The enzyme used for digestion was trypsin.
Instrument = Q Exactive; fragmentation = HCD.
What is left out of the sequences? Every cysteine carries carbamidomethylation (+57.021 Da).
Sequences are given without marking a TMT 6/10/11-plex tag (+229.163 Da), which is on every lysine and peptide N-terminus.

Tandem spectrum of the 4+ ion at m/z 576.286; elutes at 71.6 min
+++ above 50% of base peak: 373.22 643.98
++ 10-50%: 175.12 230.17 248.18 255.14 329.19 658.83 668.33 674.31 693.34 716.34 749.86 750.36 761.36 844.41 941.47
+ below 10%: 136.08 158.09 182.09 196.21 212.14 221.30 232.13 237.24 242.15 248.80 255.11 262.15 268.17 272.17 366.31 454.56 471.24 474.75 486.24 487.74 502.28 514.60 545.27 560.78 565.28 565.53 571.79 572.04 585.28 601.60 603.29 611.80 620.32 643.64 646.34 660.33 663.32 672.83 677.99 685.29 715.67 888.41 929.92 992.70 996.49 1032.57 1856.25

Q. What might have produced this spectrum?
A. SGQGSDRGSGSRPGIEGDTPR
Posterior probability: 99%

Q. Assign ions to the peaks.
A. y(1)-NH3 = 158.09, y(1) = 175.12, intact tag = 230.17, y(2)-NH3 = 255.14, int. PGI = 268.17, y(2) = 272.17, y(3) = 373.22, b(12)+++ = 454.56, y(9)++ = 471.24, b(8)++ = 487.74, b(3) = 502.28, y(15)+++ = 514.60, y(5) = 545.27, precursor-H2O++++ = 571.79, precursor-NH3++++ = 572.04, b(11)++ = 603.29, y(19)+++ = 643.64, b(18)+++ = 643.98, b(5) = 646.34, b(12)-NH3++ = 672.83, y(6) = 674.31, y(14)++ = 693.34, b(14)-NH3++ = 749.86, b(14)-NH3++ iso1 = 750.36, b(6) = 761.36, y(8) = 844.41, y(9) = 941.47

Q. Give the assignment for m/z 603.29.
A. The peak at m/z 603.29 is the ion b(11)++, which here means the first 11 residues (SGQGSDRGSGS), charge 2+.

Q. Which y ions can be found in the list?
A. y1, y2, y3, y5, y6, y8, y9, y14, y15 and y19.

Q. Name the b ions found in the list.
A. b3, b5, b6, b8, b11, b12 and b18.

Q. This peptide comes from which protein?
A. Isoform LCRMP-4 of Dihydropyrimidinase-related protein 3 (DPYSL3, Q14195-2), residues 67 to 87.